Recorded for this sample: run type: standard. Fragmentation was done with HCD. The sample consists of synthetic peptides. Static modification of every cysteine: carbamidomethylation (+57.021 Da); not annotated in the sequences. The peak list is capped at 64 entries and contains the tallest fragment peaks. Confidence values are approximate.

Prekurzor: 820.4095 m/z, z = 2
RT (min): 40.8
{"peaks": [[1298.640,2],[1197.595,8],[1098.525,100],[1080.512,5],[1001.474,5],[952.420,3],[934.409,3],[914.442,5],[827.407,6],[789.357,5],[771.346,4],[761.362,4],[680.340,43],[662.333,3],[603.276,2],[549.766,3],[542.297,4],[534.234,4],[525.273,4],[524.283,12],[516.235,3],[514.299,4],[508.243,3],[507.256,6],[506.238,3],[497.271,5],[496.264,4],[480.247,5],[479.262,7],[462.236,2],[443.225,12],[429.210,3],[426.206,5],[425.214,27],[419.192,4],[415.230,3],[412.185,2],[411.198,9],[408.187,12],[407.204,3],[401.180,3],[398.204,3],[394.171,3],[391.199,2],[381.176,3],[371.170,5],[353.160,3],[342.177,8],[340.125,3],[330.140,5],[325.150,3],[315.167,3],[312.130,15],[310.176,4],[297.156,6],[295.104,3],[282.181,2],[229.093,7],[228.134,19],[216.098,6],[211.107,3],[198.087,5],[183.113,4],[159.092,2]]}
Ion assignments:
- 159.092: imm W
- 198.087: int. NT-18
- 211.107: b2-17
- 216.098: int. NT
- 228.134: b2
- 229.093: int. NN
- 297.156: int. NTV-18
- 310.176: y2
- 312.130: int. NNT-18
- 315.167: int. NTV
- 325.150: b3-17
- 330.140: int. NNT
- 342.177: b3
- 353.160: int. PSW-18
- 371.170: int. PSW
- 415.230: a4
- 419.192: int. PSSF
- 425.214: b4-18
- 429.210: int. NNTV
- 443.225: b4
- 514.299: a5
- 524.283: b5-18
- 534.234: int. PSWY
- 542.297: b5
- 549.766: y9^2
- 603.276: int. PSSFPS
- 662.333: y5-18
- 680.340: y5
- 827.407: y6
- 914.442: y7
- 1001.474: y8
- 1080.512: y9-18
- 1098.525: y9
- 1197.595: y10
- 1298.640: y11
Hits:
1. LNNTVPSSFPSWYK, high
PTMs: none
Formula: C77H110N18O22
Calculated monoisotopic mass: 1638.8042 Da
Error: +0.1 ppm
Bonds covered: 9 of 13
Precursor neutral mass: 1638.804 Da
Residues the ladder does not order: L1-N2, P10-W12, Y13-K14